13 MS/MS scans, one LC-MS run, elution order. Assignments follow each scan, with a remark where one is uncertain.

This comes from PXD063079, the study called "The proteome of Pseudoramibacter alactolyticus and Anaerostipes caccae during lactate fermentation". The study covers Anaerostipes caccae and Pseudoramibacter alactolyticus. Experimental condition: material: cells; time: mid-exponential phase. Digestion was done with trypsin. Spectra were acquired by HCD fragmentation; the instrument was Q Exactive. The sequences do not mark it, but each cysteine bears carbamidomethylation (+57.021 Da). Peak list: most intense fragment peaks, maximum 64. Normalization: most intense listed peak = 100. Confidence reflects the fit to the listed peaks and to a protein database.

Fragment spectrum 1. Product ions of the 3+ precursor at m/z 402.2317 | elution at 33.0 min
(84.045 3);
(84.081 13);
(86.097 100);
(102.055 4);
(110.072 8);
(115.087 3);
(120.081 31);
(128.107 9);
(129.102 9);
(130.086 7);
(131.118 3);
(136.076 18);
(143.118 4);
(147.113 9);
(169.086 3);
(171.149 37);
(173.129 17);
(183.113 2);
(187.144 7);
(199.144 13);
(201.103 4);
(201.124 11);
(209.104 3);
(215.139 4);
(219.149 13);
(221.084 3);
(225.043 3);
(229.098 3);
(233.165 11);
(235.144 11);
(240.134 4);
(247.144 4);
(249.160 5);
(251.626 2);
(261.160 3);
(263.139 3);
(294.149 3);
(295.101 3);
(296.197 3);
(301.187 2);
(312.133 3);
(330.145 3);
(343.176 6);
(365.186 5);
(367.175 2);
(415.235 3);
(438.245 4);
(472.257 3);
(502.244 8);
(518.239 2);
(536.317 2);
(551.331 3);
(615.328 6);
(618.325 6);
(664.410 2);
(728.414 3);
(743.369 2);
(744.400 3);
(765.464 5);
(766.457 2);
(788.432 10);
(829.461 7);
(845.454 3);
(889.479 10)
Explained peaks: nothing assigned
Assignment: unidentified

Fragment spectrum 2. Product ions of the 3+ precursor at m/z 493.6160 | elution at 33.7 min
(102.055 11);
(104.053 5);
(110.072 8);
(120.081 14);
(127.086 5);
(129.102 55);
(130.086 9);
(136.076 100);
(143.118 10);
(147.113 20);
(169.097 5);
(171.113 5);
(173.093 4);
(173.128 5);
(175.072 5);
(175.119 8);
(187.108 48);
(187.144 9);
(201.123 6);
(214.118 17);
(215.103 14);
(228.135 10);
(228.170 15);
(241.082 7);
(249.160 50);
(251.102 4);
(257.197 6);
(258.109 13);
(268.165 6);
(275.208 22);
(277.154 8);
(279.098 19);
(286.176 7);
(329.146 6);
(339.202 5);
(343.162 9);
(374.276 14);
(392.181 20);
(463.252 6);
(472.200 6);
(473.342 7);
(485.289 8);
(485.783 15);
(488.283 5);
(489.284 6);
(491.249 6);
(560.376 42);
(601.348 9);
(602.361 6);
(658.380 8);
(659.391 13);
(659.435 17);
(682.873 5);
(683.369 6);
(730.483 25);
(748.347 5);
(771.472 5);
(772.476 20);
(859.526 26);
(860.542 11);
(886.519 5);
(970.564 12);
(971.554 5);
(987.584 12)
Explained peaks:
y1	147.11
y2	275.21
y3	374.28
y4	473.34
y5	560.38
y7	730.48
y8	859.53
y9	987.58
y11++	601.35
y12++	682.87
b2	277.15
b3	392.18
b4	491.25
b6	748.35
y1-H2O	129.10
y1-NH3	130.09
y2-H2O	257.20
y9-NH3	970.56
y9-H2O++	485.29
y9-NH3++	485.78
a2	249.16
a4	463.25
AV-CO internal	143.12
VS-H2O internal	169.10
AV internal	171.11
VS internal	187.11
DV internal	215.10
VQ internal	228.14
VK internal	228.17
YD-CO internal	251.10
QE internal	258.11
VSV-H2O internal	268.17
YD internal	279.10
VSV internal	286.18
QEA internal	329.15
DVQ internal	343.16
DVQE internal	472.20
Imm-E	102.06
Imm-Y	136.08
y12++ isotope	683.37
Assignment: LYDVQEAVSVVKK with an M+1 precursor, probability 99%

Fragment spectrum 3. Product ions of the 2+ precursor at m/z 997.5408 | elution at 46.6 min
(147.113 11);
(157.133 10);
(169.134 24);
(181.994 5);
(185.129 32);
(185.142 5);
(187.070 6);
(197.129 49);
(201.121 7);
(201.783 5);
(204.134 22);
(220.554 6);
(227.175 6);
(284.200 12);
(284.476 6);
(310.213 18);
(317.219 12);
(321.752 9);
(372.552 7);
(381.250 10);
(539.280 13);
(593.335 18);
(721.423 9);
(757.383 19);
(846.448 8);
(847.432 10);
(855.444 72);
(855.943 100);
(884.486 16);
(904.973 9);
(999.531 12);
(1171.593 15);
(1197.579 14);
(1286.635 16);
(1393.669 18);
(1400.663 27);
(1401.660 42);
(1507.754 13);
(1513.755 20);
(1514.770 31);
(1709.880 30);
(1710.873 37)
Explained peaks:
y1	147.11
y2	204.13
y3	317.22
y5	593.34
y6	721.42
y7	884.49
y8	999.53
y10	1171.59
y11	1286.64
y12	1400.66
y13	1513.76
y13++	757.38
y15	1709.88
y15++	855.44
y16++	904.97
b2	185.13
b3	284.20
b4	381.25
y15-H2O++	846.45
a2	157.13
VP-CO internal	169.13
AD internal	187.07
VP internal	197.13
PVI internal	310.21
PVIND internal	539.28
y15++ isotope	855.94
y12 isotope	1401.66
y13 isotope	1514.77
y15 isotope	1710.87
Assignment: LAVPVINDTADYKFEIGK with an M+1 precursor, probability 99%

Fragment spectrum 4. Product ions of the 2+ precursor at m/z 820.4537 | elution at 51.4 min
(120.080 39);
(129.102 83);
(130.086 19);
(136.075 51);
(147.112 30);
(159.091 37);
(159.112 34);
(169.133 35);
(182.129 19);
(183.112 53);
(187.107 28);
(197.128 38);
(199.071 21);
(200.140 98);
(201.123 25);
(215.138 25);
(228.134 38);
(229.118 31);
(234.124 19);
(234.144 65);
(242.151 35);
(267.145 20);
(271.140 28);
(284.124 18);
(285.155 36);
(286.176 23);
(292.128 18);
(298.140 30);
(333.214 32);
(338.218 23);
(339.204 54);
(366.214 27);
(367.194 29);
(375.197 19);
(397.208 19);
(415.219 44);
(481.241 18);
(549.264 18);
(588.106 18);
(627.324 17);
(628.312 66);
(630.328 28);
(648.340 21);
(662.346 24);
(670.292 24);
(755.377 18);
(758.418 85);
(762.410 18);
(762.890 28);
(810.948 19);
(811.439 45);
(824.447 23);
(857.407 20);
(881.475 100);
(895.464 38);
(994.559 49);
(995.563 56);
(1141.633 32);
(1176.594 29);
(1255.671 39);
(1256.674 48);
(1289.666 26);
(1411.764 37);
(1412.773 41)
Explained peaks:
y1	147.11
y2	234.14
y3	333.21
y8	824.45
y9	881.48
y10	994.56
y11	1141.63
y12	1255.67
y14	1411.76
b2	228.13
b3	285.16
b7	758.42
y1-H2O	129.10
y1-NH3	130.09
b3-H2O	267.15
b4-H2O	366.21
b4-NH3	367.19
b5-NH3	481.24
b6-H2O	627.32
b6-NH3	628.31
b13-NH3	1289.67
a2	200.14
precursor-H2O++	810.95
precursor-NH3++	811.44
VS-CO internal	159.11
VS internal	187.11
GVN internal	271.14
Imm-F	120.08
Imm-Y	136.08
y10 isotope	995.56
y12 isotope	1256.67
y14 isotope	1412.77
Assignment: QVGVNFLGGYSALVSK with an M+1 precursor, probability 99%

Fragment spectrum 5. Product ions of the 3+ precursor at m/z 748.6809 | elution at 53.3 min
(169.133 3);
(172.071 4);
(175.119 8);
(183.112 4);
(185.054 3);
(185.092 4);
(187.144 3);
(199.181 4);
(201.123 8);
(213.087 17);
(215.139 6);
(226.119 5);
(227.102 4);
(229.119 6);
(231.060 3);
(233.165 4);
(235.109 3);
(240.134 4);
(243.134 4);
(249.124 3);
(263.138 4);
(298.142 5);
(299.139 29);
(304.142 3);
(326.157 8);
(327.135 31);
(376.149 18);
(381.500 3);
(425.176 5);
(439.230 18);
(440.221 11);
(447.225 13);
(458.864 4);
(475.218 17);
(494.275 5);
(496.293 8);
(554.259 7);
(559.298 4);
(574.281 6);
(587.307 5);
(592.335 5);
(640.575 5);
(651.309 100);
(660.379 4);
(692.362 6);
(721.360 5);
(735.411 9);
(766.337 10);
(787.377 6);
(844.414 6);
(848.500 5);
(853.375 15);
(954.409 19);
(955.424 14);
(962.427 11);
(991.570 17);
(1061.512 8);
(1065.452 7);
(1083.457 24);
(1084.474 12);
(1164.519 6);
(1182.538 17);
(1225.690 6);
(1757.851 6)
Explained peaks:
y1	175.12
y3	439.23
y4	554.26
y5	651.31
y5++	326.16
y6	766.34
y7	853.38
y8	954.41
y9	1083.46
y10	1182.54
b2	327.14
b3	440.22
b7	962.43
b8	1061.51
y9-H2O	1065.45
y10-H2O	1164.52
a2	299.14
PD-CO internal	185.09
VE-CO internal	201.12
PD internal	213.09
VE internal	229.12
YV internal	263.14
PDY internal	376.15
PDYV internal	475.22
Assignment: YYLFPDYVVETSDPDYTR with an M+1 precursor, probability 99%

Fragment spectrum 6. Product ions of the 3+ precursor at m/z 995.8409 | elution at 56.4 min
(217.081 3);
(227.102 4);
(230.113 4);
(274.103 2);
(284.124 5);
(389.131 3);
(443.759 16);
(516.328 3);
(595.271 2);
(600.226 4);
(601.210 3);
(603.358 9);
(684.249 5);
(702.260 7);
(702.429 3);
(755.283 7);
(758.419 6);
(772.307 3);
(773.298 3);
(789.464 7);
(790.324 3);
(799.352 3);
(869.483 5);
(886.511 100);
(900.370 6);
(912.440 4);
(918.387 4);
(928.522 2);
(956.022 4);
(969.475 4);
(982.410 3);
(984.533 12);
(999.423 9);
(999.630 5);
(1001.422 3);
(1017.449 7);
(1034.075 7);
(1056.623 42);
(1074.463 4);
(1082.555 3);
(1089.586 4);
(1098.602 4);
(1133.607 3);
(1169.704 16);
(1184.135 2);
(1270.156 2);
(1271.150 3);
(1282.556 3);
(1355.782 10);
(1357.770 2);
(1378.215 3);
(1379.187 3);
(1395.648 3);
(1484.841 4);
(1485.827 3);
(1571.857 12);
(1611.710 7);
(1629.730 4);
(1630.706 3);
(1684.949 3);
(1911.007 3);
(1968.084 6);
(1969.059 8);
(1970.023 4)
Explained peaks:
y4	516.33
y5	603.36
y6	702.43
y7	789.46
y8	886.51
y8++	443.76
y10	1056.62
y11	1169.70
y12	1355.78
y13	1484.84
y14	1571.86
y15	1684.95
y17	1911.01
y17++	956.02
y18	1968.08
y18++	984.53
y19++	1034.08
y21++	1133.61
y22++	1184.14
y24++	1270.16
y26++	1378.22
b2	230.11
b8	790.32
b9	918.39
b10	1017.45
b11	1074.46
b16	1629.73
y8-NH3	869.48
y20-NH3++	1089.59
b6-H2O	600.23
b6-NH3	601.21
b7-NH3	702.26
b8-H2O	772.31
b8-NH3	773.30
b9-H2O	900.37
b10-H2O	999.42
b13-H2O	1282.56
b14-H2O	1395.65
b16-H2O	1611.71
TD internal	217.08
PE internal	227.10
TDG internal	274.10
GPE internal	284.12
TDGD internal	389.13
Assignment: QTTDGDTAQVGPEISEWLGIPSVSNVRK with an M+1 precursor, probability 99%

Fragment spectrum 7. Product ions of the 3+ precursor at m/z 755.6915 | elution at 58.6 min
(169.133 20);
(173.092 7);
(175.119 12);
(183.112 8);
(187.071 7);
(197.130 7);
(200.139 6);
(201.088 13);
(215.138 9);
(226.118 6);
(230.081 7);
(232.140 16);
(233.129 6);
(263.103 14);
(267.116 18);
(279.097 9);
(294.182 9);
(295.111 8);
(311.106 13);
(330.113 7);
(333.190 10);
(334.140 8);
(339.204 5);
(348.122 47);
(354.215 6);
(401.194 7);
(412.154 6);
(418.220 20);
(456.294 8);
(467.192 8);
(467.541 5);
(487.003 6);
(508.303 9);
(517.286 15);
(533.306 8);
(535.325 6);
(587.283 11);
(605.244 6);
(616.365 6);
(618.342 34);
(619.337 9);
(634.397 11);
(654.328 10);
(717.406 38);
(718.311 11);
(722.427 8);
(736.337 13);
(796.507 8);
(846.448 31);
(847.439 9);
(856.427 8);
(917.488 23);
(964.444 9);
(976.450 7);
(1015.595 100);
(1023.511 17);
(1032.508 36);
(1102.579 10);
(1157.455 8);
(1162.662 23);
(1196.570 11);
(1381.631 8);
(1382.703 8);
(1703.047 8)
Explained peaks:
y1	175.12
y2	232.14
y3	418.22
y4	517.29
y5	618.34
y6	717.41
y7	846.45
y8	917.49
y9	1032.51
y12	1381.63
b2	311.11
b3	412.15
b7	736.34
y3-NH3	401.19
b6-H2O	605.24
b7-H2O	718.31
FDA internal	334.14
PGGIFD internal	587.28
Assignment: YM[Oxidation]TPGGIFDAYDAEVTVWGR with an M+1 precursor, probability 85%

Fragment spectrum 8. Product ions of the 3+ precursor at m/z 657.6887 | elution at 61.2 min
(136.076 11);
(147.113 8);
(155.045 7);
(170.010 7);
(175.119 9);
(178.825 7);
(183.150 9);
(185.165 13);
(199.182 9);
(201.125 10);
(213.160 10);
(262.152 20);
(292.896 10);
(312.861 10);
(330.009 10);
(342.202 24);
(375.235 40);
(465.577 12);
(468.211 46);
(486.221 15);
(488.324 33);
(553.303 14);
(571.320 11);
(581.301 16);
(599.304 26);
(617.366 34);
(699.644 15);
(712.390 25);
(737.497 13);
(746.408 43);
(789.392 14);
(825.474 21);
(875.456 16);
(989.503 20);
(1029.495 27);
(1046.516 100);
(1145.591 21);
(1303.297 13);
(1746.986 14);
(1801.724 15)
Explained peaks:
y1	175.12
y2	262.15
y3	375.24
y4	488.32
y5	617.37
y6	746.41
y7	875.46
y8	989.50
y9	1046.52
y10	1145.59
b5	486.22
b6	599.30
b7	712.39
b8	825.47
y9-NH3	1029.50
b5-H2O	468.21
b6-H2O	581.30
LV-CO internal	185.17
LS internal	201.13
LV internal	213.16
DII internal	342.20
Assignment: EGIADIILVGNEEEILSR with an M+1 precursor, probability 99%

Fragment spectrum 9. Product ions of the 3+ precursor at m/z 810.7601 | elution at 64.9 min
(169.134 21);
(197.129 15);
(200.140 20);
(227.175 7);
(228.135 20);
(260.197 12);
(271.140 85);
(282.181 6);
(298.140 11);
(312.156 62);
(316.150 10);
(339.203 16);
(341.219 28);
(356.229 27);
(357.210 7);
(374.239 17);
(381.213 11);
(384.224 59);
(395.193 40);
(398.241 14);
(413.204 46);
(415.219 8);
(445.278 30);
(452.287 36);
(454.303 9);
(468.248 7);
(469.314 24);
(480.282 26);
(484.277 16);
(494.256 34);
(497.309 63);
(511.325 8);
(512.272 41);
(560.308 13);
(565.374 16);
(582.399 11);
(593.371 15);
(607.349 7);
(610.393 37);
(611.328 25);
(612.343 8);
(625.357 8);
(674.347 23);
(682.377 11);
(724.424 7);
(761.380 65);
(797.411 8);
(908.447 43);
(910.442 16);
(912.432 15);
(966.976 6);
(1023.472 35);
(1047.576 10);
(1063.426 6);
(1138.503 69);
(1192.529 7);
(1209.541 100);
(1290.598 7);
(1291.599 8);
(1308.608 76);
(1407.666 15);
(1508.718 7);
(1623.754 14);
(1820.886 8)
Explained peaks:
y2	260.20
y3	374.24
y4	445.28
y5	560.31
y6	674.35
y7	761.38
y8	908.45
y9	1023.47
y10	1138.50
y11	1209.54
y12	1308.61
y13	1407.67
y14	1508.72
y15	1623.75
y17++	910.44
y18++	966.98
b3	271.14
b4	384.22
b5	497.31
b6	610.39
y3-H2O	356.23
y3-NH3	357.21
y12-H2O	1290.60
b5-NH3	480.28
b6-NH3	593.37
a5	469.31
a6	582.40
PV-CO internal	169.13
PV internal	197.13
NL-CO internal	200.14
LL internal	227.18
NL internal	228.14
VDT-H2O internal	298.14
PVD internal	312.16
VDT internal	316.15
NLL internal	341.22
PVDT internal	413.20
VDTV internal	415.22
NLLI internal	454.30
PVDTV internal	512.27
y12-H2O isotope	1291.60
Assignment: GVNLLIPVDTVVADDFSNDANIK with an M+1 precursor, probability 99%

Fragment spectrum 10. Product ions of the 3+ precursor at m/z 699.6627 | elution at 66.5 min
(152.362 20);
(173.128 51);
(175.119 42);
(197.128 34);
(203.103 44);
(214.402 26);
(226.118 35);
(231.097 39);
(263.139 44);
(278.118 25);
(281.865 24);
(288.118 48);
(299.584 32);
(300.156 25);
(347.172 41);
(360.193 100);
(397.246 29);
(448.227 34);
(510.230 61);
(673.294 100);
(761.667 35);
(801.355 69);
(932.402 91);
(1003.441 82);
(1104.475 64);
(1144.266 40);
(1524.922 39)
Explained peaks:
y1	175.12
y3	347.17
y4	510.23
y5	673.29
y6	801.36
y7	932.40
y8	1003.44
y9	1104.48
b2	231.10
b3	288.12
a2	203.10
EGI internal	300.16
Assignment: TEGIYDSLLTAMQYYGDR with an M+1 precursor, probability 99%

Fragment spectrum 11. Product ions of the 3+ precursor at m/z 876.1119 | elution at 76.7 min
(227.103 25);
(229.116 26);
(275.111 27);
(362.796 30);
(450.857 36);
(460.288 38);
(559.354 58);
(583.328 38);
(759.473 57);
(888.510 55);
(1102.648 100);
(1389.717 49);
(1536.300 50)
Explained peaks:
y4	460.29
y5	559.35
y7	759.47
y8	888.51
y10	1102.65
Assignment: GLSFDEAM[Oxidation]EELQGVTLESIVIATR with an M+2 precursor, probability 60%

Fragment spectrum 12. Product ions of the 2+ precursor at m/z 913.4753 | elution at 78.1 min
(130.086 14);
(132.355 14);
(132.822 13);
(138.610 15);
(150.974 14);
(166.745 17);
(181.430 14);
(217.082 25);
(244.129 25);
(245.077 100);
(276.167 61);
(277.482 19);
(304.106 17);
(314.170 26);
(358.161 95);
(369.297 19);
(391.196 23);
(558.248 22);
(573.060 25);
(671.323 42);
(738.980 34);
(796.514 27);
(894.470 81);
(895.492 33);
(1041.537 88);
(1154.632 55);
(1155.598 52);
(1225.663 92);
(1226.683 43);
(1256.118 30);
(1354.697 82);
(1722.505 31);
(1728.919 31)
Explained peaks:
y2	276.17
y3	391.20
y7	894.47
y8	1041.54
y9	1154.63
y10	1225.66
y11	1354.70
b2	245.08
b3	358.16
b6	671.32
a2	217.08
IEA internal	314.17
Assignment: DEIIEALFLNYIDTR with an M+1 precursor, probability 99%

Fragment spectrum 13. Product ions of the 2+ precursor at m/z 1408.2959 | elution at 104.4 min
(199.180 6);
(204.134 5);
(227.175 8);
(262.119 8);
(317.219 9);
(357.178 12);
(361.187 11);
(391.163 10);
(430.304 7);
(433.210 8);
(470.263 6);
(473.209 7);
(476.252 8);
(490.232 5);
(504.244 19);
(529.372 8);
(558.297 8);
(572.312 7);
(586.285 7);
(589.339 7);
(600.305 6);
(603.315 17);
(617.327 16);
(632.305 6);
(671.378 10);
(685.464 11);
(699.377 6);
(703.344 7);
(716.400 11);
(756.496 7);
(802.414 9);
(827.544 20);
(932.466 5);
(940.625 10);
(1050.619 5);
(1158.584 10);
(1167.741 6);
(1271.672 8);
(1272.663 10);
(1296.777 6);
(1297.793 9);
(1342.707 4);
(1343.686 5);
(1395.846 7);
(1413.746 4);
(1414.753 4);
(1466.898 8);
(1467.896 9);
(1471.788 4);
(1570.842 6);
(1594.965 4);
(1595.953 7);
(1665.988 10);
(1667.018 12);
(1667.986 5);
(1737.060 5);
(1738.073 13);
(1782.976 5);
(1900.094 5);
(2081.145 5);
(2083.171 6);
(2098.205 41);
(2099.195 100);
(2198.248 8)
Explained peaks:
y2	204.13
y3	317.22
y4	430.30
y5	529.37
y7	685.46
y8	756.50
y9	827.54
y10	940.63
y12	1167.74
y13	1296.78
y14	1395.85
y15	1466.90
y16	1594.97
y17	1665.99
y18	1737.06
y19	1900.09
y21	2098.21
b2	227.18
b4	470.26
b5	617.33
b6	716.40
y21-NH3	2081.15
b5-NH3	600.31
b6-NH3	699.38
a2	199.18
a5	589.34
LEN internal	357.18
NFV internal	361.19
ENF internal	391.16
PTYA internal	433.21
ENFV internal	490.23
LENF internal	504.24
PTYAAQ internal	632.31
y15 isotope	1467.90
y18 isotope	1738.07
y21 isotope	2099.20
Assignment: ILENFVPTYAAQAVENLIAAGVVIIGK with an M+2 precursor, probability 99%